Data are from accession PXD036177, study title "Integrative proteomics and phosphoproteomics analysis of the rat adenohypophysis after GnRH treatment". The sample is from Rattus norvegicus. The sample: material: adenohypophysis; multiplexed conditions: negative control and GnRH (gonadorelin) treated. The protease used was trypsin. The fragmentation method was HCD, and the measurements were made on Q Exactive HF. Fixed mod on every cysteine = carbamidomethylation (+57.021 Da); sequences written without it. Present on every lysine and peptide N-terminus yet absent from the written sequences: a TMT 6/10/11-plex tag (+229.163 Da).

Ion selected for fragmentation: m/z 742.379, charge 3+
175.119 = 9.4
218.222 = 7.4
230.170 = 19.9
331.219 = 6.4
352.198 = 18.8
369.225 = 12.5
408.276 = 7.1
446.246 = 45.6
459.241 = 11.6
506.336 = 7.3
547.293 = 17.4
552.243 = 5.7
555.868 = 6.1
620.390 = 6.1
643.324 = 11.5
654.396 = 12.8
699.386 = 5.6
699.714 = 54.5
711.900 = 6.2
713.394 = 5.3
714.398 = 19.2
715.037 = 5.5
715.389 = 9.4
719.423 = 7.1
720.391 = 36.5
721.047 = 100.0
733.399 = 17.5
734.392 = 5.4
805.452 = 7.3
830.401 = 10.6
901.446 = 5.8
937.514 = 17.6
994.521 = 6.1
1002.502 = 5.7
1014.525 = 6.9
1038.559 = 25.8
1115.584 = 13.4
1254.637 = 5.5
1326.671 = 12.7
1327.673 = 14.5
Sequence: VEKPVVEM[+15.9949]DGDEM[+15.9949]TR
Assignment confidence: 90%
Mods: oxidation on M8 and oxidation on M13 | Molecular formula: C87[13C]8H159N21[15N]2O33S2 | Calculated mass: 2224.1121 Da | Intensity explained: 27% | Neutral mass: 2224.115 Da | Residues whose order the peaks leave open: V1-K3, P4-V5, M8-D11, E12-T14
Ion assignments: 721.047 p-CH4SO 3+, 230.170 tag ion, 175.119 y(1), 506.336 b(5) 2+, 408.276 b(3) 2+, 620.390 b(7) 2+, 555.868 b(6) 2+, 552.243 y(4)